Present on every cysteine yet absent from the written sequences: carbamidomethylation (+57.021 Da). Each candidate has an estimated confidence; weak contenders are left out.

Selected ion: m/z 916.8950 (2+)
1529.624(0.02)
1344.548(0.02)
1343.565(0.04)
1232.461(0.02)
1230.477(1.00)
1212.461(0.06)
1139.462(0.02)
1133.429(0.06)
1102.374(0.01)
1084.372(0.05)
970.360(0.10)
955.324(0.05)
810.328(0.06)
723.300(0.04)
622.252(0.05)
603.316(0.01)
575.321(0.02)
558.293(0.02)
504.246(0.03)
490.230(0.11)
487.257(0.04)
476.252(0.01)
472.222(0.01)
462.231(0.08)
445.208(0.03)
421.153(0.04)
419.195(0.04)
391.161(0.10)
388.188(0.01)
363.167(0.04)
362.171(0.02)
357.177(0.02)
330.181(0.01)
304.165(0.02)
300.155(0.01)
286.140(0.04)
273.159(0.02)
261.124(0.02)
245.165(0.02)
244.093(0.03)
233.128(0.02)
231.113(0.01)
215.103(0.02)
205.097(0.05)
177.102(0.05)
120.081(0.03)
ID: GFVDAIPYCSTCGEEK 0.99
Modifications: only the fixed ones
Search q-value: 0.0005
Precursor neutral mass: 1831.775 Da
Assignments: immonium F (120.08), a2 (177.10), b2 (205.10), int(VD) (215.10), int(PY-28) (233.13), int(PY) (261.12), int(VDA) (286.14), int(DAI) (300.16), b3 (304.17), int(FVD) (362.17), b4 (419.20), int(PYC) (421.15), b5-18 (472.22), b5 (490.23), a6 (575.32), b6 (603.32), y5 (622.25), y6 (723.30), y7 (810.33), y8 (970.36), y9 (1133.43), y10-18 (1212.46), y10 (1230.48), y11 (1343.57), y13 (1529.62)

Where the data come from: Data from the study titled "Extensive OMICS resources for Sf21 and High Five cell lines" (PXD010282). Species listed for the study: Spodoptera frugiperda and Trichoplusia ni. Experimental condition: strain: High Five; material: cells; extract: tryptic peptides, high pH reversed-phase prefractionated; method: MaxQuant Andromeda peak list, HCD FTMS. enzyme=trypsin. Multiply charged fragments may be listed at their singly charged m/z, since the data were charge-deconvoluted.